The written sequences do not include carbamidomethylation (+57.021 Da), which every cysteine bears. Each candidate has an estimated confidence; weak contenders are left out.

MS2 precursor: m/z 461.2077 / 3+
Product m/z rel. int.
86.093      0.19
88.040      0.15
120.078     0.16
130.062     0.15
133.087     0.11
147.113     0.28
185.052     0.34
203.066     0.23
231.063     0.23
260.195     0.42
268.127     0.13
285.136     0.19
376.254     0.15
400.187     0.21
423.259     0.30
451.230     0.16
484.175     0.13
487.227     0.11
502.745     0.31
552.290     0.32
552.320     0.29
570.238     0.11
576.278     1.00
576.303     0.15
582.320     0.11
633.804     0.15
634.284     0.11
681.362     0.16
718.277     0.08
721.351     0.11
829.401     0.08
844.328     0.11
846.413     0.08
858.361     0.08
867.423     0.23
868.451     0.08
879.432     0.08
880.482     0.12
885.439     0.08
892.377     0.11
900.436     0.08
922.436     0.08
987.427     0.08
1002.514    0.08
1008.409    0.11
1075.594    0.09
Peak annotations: 147.113 -> y1; 260.195 -> y2; 423.259 -> y3; 867.423 -> y6; 502.745 -> y7(2+); 576.278 -> y8(2+); 633.804 -> y9(2+); 231.063 -> b2; 88.040 -> a1; 203.066 -> a2; 285.136 -> internal FH; 120.078 -> immonium F
Top hit: DDFHWEEYLK
ID confidence: almost certain
Modifications: none
Chemical formula: C65H84N14O20
Monoisotopic mass: 1380.5986 Da
Mass error: +1.9 ppm
Protein: Sex comb on midleg-like protein 2 (SCML2, Q9UQR0)
Residues: 31-40
Observed mass: 1380.601 Da
Stretches of unproven order: W5-E7

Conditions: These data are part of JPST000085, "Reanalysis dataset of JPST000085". Taxon: Homo sapiens. The sample: strain: 585A1 induced pluripotent stem cell line; material: cells. Proteolytic enzyme: trypsin. Acquired on TripleTOF 5600.